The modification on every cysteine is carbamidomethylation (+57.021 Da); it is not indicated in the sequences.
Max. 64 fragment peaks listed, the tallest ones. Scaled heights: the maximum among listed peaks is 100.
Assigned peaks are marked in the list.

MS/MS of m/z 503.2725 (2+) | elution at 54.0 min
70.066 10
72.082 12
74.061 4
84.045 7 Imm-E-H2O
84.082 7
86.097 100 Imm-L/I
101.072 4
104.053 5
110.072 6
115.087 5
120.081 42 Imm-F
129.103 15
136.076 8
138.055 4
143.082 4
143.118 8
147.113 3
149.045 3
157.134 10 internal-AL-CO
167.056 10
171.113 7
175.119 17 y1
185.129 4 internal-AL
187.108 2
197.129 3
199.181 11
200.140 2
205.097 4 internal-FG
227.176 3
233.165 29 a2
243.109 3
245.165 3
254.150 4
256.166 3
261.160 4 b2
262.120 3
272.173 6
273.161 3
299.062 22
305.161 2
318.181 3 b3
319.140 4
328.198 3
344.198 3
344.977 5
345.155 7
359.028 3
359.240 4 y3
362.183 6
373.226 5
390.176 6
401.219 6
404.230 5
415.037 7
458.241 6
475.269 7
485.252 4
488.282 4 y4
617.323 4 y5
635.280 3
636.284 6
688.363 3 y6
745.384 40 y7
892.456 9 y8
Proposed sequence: LFGAEEALR (99%)
Elemental formula: C45H72N12O14
Calculated mass: 1004.5291 Da
Error: +1.3 ppm
Backbone bonds with an ion: 7 of 8
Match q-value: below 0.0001
Measured neutral mass: 1004.530 Da

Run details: Sampled organism(s): Paracoccus denitrificans PD1222. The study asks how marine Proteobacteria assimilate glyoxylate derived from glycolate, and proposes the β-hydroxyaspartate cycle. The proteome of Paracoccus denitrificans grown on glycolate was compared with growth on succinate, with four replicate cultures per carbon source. The sample: strain: PD1222; material: cells; time: mid-exponential phase; extract: SDS lysate, tryptic peptides (SP3). Proteolysis: trypsin. Instrument: Q Exactive.